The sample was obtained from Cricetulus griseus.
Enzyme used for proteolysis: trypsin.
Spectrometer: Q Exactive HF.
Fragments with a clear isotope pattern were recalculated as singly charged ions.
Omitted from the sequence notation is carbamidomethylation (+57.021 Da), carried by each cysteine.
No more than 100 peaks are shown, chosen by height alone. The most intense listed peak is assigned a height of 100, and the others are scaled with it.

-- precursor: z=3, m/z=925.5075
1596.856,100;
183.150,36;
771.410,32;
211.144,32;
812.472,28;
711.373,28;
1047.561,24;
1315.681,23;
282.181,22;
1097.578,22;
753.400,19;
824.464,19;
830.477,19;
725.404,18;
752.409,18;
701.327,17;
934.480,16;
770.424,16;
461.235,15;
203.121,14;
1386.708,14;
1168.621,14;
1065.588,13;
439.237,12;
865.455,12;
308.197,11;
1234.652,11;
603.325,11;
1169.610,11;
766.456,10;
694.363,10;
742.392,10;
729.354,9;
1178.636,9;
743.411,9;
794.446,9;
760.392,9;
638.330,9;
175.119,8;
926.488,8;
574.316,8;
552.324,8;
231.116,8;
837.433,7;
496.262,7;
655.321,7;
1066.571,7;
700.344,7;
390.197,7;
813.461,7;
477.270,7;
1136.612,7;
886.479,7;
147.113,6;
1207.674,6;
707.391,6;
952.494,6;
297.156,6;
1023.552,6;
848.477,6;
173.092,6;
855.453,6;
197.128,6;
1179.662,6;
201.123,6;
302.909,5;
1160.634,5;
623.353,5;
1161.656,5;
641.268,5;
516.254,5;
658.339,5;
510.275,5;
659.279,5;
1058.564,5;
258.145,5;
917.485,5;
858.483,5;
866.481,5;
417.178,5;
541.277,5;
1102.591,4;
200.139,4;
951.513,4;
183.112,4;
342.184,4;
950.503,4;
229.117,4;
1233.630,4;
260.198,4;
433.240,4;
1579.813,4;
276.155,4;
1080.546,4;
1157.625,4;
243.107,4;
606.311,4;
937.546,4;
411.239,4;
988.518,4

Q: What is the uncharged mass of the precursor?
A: That works out to 2773.501 Da: (m/z − 1.00728) × 3.

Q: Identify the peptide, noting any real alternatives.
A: LPPLMAQNLSIPLAFACLLHLANEK (prob. 98%)

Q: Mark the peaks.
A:
m/z 147.113: y1
m/z 183.112: internal LS-H2O
m/z 183.150: a2
m/z 201.123: internal LS
m/z 211.144: b2
m/z 243.107: internal QN
m/z 258.145: y2-H2O
m/z 276.155: y2
m/z 282.181: internal PLA
m/z 308.197: b3
m/z 342.184: internal PLM
m/z 390.197: y3
m/z 439.237: internal PPLM
m/z 461.235: y4
m/z 510.275: internal PPLMA
m/z 541.277: internal PLMAQ
m/z 552.324: b5
m/z 574.316: y5
m/z 623.353: b6
m/z 638.330: internal PPLMAQ
m/z 655.321: internal PLMAQN
m/z 658.339: y11++
m/z 694.363: y6-NH3
m/z 711.373: y6
m/z 824.464: y7
m/z 865.455: b8
m/z 937.546: y8
m/z 1047.561: b10-H2O
m/z 1065.588: b10
m/z 1080.546: y9-NH3
m/z 1097.578: y9
m/z 1157.625: b21++
m/z 1160.634: b11-H2O
m/z 1168.621: y10
m/z 1315.681: y11
m/z 1386.708: y12
m/z 1579.813: y14-NH3
m/z 1596.856: y14